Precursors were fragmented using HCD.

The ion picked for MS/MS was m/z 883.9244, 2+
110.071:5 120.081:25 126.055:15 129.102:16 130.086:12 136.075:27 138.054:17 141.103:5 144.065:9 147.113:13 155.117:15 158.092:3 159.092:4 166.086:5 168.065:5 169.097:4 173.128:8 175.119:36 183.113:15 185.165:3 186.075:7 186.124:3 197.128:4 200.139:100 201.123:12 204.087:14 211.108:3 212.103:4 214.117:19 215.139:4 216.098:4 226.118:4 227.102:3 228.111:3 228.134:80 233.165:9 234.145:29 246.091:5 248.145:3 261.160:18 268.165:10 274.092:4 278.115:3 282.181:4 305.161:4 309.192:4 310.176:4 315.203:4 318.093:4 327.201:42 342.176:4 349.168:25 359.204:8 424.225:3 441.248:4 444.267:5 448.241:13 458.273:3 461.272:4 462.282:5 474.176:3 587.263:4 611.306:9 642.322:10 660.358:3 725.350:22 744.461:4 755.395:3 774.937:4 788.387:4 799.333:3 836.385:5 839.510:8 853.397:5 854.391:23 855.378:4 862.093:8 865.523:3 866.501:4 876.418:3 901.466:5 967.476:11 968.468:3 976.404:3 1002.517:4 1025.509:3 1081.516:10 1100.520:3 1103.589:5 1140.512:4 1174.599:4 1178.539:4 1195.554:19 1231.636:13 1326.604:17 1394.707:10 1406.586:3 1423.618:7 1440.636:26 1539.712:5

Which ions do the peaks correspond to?
| m/z | ion |
|---|---|
| 147.113 | y1 +K |
| 234.145 | y2 +S |
| 349.168 | y3 +D |
| 448.241 | y4 +V |
| 611.306 | y5 +Y |
| 725.350 | y6 +N |
| 854.391 | y7 +E |
| 967.476 | y8 +I |
| 1081.516 | y9 +N |
| 1195.554 | y10 +N |
| 1326.604 | y11 +M |
| 1440.636 | y12 +N |
| 1539.712 | y13 +V |
| 228.134 | b2 +NL |
| 327.201 | b3 +V |
| 441.248 | b4 +N |
| 129.102 | y1-H2O |
| 130.086 | y1-NH3 |
| 836.385 | y7-H2O |
| 1178.539 | y10-NH3 |
| 1423.618 | y12-NH3 |
| 211.108 | b2-NH3 |
| 309.192 | b3-H2O |
| 310.176 | b3-NH3 |
| 424.225 | b4-NH3 |
| 200.139 | a2 |
| 186.124 | internal VN-CO |
| 214.117 | internal VN |
| 246.091 | internal NM |
| 278.115 | internal NY |
| 342.176 | internal NNI |
| 474.176 | internal NMNN |
| 136.075 | imm Y |

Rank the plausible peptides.
NLVNMNNIENYVDSK
ID confidence: 99%

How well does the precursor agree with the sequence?
The error is +2.1 ppm relative to the theoretical m/z of 883.9225.

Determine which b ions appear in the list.
b2, b3 and b4.